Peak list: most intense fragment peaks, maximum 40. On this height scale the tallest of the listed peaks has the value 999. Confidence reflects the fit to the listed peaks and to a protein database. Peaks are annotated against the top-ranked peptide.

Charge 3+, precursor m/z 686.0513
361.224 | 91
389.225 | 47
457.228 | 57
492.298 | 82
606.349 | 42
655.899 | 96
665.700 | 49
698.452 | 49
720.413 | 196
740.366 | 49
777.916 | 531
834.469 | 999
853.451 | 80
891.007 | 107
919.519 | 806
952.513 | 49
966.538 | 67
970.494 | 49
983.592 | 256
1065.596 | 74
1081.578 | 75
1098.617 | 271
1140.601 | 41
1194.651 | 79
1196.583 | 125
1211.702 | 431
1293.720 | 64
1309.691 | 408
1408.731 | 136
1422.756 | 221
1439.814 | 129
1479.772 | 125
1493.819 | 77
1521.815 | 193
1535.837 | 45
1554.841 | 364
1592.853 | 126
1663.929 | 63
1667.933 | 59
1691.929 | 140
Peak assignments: 698.452 (y6), 983.592 (y8 +ER), 492.298 (y8^2), 1098.617 (y9 +D), 1211.702 (y10 +I), 606.349 (y10^2), 655.899 (y11^2 +V), 1439.814 (y12 +E), 720.413 (y12^2), 1554.841 (y13 +D), 777.916 (y13^2), 1667.933 (y14 +I), 834.469 (y14^2), 891.007 (y15^2 +I), 919.519 (y16^2 +G), 389.225 (b4), 1081.578 (y9-NH3), 361.224 (a4), 457.228 (int IDEV)
Candidate peptides:
- AFGIIDEVIDERPLELVK - 99%
PTMs: none | Monoisotopic mass: 2055.1252 Da | Intensity explained: 67% | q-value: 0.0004 | Residues the ladder does not order: A1-F2, E11-R12, P13-K18

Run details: This sample is of Arabidopsis thaliana origin. Experimental condition: material: rosette leaf, StrepTactin affinity eluate. Cleavage enzyme: trypsin. Acquired on Q Exactive.